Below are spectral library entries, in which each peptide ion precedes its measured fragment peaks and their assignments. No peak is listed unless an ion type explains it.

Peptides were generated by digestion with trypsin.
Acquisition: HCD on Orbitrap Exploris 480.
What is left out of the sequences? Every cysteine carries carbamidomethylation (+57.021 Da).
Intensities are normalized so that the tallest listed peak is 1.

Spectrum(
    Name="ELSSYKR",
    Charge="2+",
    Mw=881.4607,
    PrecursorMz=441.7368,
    masses=np.array([102.055,136.076,173.128,175.119,183.112,201.123,215.139,225.123,243.134,277.158,303.213,311.667,312.155,320.674,377.217,432.732,466.277,553.310,622.330,640.341,690.346,753.427]),
    heights=np.array([0.21,0.26,0.28,0.34,0.18,0.09,0.63,0.09,0.08,0.09,0.13,0.03,0.07,0.31,0.12,0.81,0.15,0.23,0.06,1.00,0.09,0.05]),
    annotation=["a1","imm Y","int. LS-CO","y1","int. LS-H2O","int. LS","a2","b2-H2O","b2","y4^2","y2","y5-H2O^2","b3-H2O","y5^2","y6^2","p-H2O^2","y3","y4","y5-H2O","y5","b6-H2O","y6"]
)
Conf.: confident, 99%

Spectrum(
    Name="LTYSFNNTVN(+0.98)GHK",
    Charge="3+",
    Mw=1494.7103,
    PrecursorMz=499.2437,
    masses=np.array([110.071,120.081,129.102,130.086,136.075,147.112,187.144,197.128,215.138,341.192,456.219,555.288,656.334,770.373,884.412,1118.523]),
    heights=np.array([0.07,0.34,1.00,0.10,0.24,0.22,0.12,0.05,0.10,0.03,0.12,0.06,0.04,0.06,0.06,0.03]),
    annotation=["imm H","imm F","y1-H2O","y1-NH3","imm Y","y1","a2","b2-H2O","b2","y3","y4","y5","y6","y7","y8","y10"]
)
Conf.: confident, 99%